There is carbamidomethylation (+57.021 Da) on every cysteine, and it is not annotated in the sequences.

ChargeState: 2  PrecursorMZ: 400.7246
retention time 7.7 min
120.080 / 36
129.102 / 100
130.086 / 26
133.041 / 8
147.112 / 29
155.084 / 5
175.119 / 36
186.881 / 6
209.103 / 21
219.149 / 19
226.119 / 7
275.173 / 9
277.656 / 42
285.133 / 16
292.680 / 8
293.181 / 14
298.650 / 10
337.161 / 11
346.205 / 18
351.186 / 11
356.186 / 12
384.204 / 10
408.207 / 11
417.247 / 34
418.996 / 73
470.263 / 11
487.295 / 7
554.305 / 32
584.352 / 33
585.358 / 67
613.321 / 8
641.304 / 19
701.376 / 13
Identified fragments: y1 at 147.112, y3 at 275.173, y4 at 346.205, y5 at 417.247, y6 at 554.305, y6 2+ at 277.656, y7 at 701.376, y7 2+ at 351.186, b3 at 384.204, y1-H2O at 129.102, y1-NH3 at 130.086, a2 at 219.149, internal HAAG at 337.161, imm. F at 120.080
Hits: {"VFHAAGAK": "99%"}
Modifications: none
Share of listed intensity explained: 51%
Bonds covered: 6 of 7
Protein: Dehydrogenase/reductase SDR family member 7B (Dhrs7b, Q99J47)
Position in protein: 71-78

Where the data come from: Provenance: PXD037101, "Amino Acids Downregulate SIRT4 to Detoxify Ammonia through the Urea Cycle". Taxonomy: Mus musculus. Conditions of this sample: material: liver; extract: carbamyl-lysine peptide immunoenrichment. Digest: trypsin. Instrument: Orbitrap Fusion Lumos; fragmentation: HCD.